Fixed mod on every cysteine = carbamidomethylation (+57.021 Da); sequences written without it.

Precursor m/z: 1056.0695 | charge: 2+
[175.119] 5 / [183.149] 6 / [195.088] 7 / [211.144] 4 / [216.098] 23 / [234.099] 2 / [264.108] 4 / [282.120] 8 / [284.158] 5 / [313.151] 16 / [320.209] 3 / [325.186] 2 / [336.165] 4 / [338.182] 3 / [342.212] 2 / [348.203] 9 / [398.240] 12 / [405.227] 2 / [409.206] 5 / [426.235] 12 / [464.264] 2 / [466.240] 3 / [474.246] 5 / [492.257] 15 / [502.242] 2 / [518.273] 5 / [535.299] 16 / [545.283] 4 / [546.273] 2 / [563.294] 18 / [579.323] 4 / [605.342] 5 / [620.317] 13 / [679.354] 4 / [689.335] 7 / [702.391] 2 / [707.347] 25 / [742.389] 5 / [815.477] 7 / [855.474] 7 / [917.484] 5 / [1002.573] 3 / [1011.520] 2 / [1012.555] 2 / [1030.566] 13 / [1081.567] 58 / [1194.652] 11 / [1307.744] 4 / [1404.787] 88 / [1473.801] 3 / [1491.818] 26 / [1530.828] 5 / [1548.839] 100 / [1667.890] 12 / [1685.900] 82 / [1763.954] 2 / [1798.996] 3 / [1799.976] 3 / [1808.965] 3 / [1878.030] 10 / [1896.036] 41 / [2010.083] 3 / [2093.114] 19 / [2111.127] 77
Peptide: TNPLHGSPLLPELYLQYR [0.99]
Modifications: none
Monoisotopic mass: 2110.1211 Da
Precursor mass error: +1.6 ppm
Neutral mass: 2110.124 Da
Fragment assignments:
175.119  y1
338.182  y2
466.240  y3
579.323  y4
742.389  y5
855.474  y6
1081.567  y8
1194.652  y9
1307.744  y10
1404.787  y11
1491.818  y12
1548.839  y13
1685.900  y14
1798.996  y15
1896.036  y16
2010.083  y17
216.098  b2
313.151  b3
426.235  b4
563.294  b5
620.317  b6
707.347  b7
917.484  b9
1030.566  b10
1473.801  y12-H2O
1530.828  y13-H2O
1667.890  y14-H2O
1878.030  y16-H2O
409.206  b4-NH3
545.283  b5-H2O
689.335  b7-H2O
1012.555  b10-H2O
398.240  a4
535.299  a5
679.354  a7
1002.573  a10
2111.127  precursor
183.149  internal-PL-CO
195.088  internal-HG
211.144  internal-PL
264.108  internal-HGS-H2O
282.120  internal-HGS
325.186  internal-NPL
348.203  internal-PLH
405.227  internal-PLHG
492.257  internal-PLHGS

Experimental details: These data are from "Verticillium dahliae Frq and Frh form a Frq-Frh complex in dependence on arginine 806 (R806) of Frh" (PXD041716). Organism(s): Verticillium dahliae JR2. Protein digestion was performed with trypsin. Measured on Q Exactive HF. Where isotope peaks gave a fragment's charge, it was converted to its singly charged m/z.